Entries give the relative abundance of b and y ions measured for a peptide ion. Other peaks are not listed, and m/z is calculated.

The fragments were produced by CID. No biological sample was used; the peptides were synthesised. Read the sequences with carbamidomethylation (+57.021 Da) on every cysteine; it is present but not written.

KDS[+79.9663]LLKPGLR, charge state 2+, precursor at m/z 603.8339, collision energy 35
1078.566 -> 3 (y9)
1032.549 -> 4 (b9)
963.539 -> 19 (y8)
796.540 -> 19 (y7)
765.391 -> 33 (b6)
683.456 -> 15 (y6)
637.296 -> 13 (b5)
570.372 -> 35 (y5)
539.786 -> 33 (y9++)
524.212 -> 6 (b4)
482.273 -> 22 (y8++)
442.277 -> 100 (y4)
411.128 -> 7 (b3)
398.774 -> 6 (y7++)
383.199 -> 3 (b6++)
345.224 -> 9 (y3)
342.232 -> 2 (y6++)
319.151 -> 3 (b5++)
288.203 -> 2 (y2)
244.129 -> 16 (b2)
175.119 -> 3 (y1)

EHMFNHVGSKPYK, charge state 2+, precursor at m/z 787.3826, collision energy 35
1307.656 -> 5 (y11)
1176.616 -> 5 (y10)
1167.536 -> 6 (b10)
1029.548 -> 4 (y9)
952.409 -> 1 (b8)
915.505 -> 4 (y8)
895.388 -> 5 (b7)
778.446 -> 100 (y7)
722.861 -> 14 (y12++)
714.330 -> 8 (b12++)
679.377 -> 7 (y6)
659.261 -> 2 (b5)
654.332 -> 5 (y11++)
622.356 -> 2 (y5)
535.324 -> 1 (y4)
407.229 -> 8 (y3)
398.149 -> 3 (b3)
389.727 -> 1 (y7++)
267.109 -> 2 (b2)

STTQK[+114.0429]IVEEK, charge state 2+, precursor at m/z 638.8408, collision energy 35
1130.569 -> 8 (b9)
1088.595 -> 7 (y8)
1001.526 -> 23 (b8)
987.547 -> 12 (y7)
872.484 -> 34 (b7)
859.488 -> 32 (y6)
773.415 -> 21 (b6)
660.331 -> 12 (b5)
617.350 -> 65 (y5)
595.325 -> 14 (y9++)
544.801 -> 100 (y8++)
504.266 -> 47 (y4)
501.267 -> 6 (b8++)
494.277 -> 12 (y7++)
436.745 -> 4 (b7++)
430.248 -> 5 (y6++)
418.193 -> 2 (b4)
405.198 -> 25 (y3)
387.211 -> 39 (b6++)
330.669 -> 1 (b5++)
276.155 -> 14 (y2)
189.087 -> 1 (b2)

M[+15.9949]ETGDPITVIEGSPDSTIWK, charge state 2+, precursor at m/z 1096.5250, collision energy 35
1915.965 -> 4 (y18)
1859.858 -> 6 (b18)
1814.917 -> 5 (y17)
1746.774 -> 5 (b17)
1642.869 -> 52 (y15)
1558.694 -> 4 (b15)
1545.816 -> 5 (y14)
1443.667 -> 6 (b14)
1432.732 -> 49 (y13)
1346.614 -> 16 (b13)
1331.684 -> 39 (y12)
1259.582 -> 12 (b12)
1232.616 -> 100 (y11)
1202.561 -> 23 (b11)
1119.532 -> 58 (y10)
1073.518 -> 33 (b10)
1023.007 -> 7 (y19++)
990.489 -> 70 (y9)
960.434 -> 48 (b9)
958.486 -> 14 (y18++)
933.468 -> 18 (y8)
907.962 -> 7 (y17++)
861.366 -> 18 (b8)
846.436 -> 49 (y7)
821.938 -> 12 (y15++)
773.412 -> 3 (y14++)
760.318 -> 23 (b7)
716.870 -> 3 (y13++)
666.346 -> 3 (y12++)
634.356 -> 9 (y5)
616.812 -> 4 (y11++)
560.269 -> 5 (y10++)
550.181 -> 25 (b5)
446.276 -> 3 (y3)
435.154 -> 4 (b4)
333.192 -> 2 (y2)

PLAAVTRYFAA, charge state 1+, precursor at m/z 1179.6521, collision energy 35
1090.604 -> 100 (b10)
1082.599 -> 7 (y10)
1019.567 -> 25 (b9)
969.515 -> 9 (y9)
898.478 -> 12 (y8)
872.499 -> 18 (b8)
827.441 -> 19 (y7)
728.373 -> 8 (y6)
709.436 -> 48 (b7)
627.325 -> 8 (y5)
553.334 -> 5 (b6)
471.224 -> 2 (y4)
452.287 -> 11 (b5)
353.218 -> 7 (b4)

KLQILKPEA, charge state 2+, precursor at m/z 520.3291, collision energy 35
911.556 -> 74 (y8)
821.561 -> 2 (b7)
798.472 -> 58 (y7)
724.508 -> 96 (b6)
670.413 -> 49 (y6)
596.413 -> 71 (b5)
557.329 -> 34 (y5)
483.329 -> 33 (b4)
475.805 -> 50 (b8++)
456.282 -> 8 (y8++)
444.245 -> 43 (y4)
411.284 -> 9 (b7++)
399.740 -> 2 (y7++)
370.245 -> 13 (b3)
316.150 -> 100 (y3)
242.186 -> 29 (b2)
219.098 -> 3 (y2)

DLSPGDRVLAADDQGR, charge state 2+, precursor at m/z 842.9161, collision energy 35
1510.713 -> 2 (b15)
1453.692 -> 1 (b14)
1325.633 -> 51 (b13)
1210.606 -> 46 (b12)
1095.579 -> 9 (b11)
1024.542 -> 3 (b10)
953.505 -> 4 (b9)
944.480 -> 7 (y9)
845.411 -> 1 (y8)
785.403 -> 100 (y15++)
741.353 -> 7 (b7)
732.327 -> 5 (y7)
728.861 -> 7 (y14++)
685.345 -> 8 (y13++)
661.290 -> 3 (y6)
590.253 -> 3 (y5)
550.794 -> 36 (y10++)
475.226 -> 24 (y4)
360.199 -> 36 (y3)